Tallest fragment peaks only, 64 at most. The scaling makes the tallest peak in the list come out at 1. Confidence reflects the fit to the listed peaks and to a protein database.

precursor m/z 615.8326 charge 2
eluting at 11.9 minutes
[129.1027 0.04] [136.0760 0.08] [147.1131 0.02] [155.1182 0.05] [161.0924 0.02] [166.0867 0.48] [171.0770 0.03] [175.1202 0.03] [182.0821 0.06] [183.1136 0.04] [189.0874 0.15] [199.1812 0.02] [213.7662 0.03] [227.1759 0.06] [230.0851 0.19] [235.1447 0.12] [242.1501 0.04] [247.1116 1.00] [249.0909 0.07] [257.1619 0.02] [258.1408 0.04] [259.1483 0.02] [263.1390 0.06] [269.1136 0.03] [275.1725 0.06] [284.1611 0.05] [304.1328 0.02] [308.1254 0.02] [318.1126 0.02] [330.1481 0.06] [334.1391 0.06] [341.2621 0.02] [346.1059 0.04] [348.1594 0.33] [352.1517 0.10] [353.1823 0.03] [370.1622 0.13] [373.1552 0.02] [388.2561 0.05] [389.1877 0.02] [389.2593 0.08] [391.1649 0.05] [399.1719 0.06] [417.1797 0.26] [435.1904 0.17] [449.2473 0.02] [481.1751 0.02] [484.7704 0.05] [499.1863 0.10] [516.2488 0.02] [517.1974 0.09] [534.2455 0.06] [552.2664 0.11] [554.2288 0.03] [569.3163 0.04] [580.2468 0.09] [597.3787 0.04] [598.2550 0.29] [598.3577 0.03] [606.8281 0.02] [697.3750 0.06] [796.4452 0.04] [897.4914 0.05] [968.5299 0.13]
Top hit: YVATVQHTVGR 0.90
Modified residues: none
Elemental formula: C54H87N17O16
Calculated mass: 1229.6517 Da
Explained intensity: 12%
Cleavages seen: 6 of 10
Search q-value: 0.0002
From protein: Prolyl endopeptidase isoform X1 (LOC101886774, A0AC58I1G7)
Location: 649-659
Precursor neutral mass: 1229.651 Da
Residues whose order the peaks leave open: Y1-V2, H7-G10
Ion assignments: {"immonium Y": 136.0760, "y1": 175.1202, "a2": 235.1447, "b2": 263.1390, "y8(2+)": 449.2473, "y9(2+)": 484.7704, "y5": 569.3163, "p-H2O(2+)": 606.8281, "y6": 697.3750, "y7": 796.4452, "y8": 897.4914, "y9": 968.5299}

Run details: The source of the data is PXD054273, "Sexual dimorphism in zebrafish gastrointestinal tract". The sample derives from Danio rerio. Sample conditions: material: gastrointestinal tract. Proteins were subjected to digestion with trypsin. Measured on Q Exactive HF (HCD).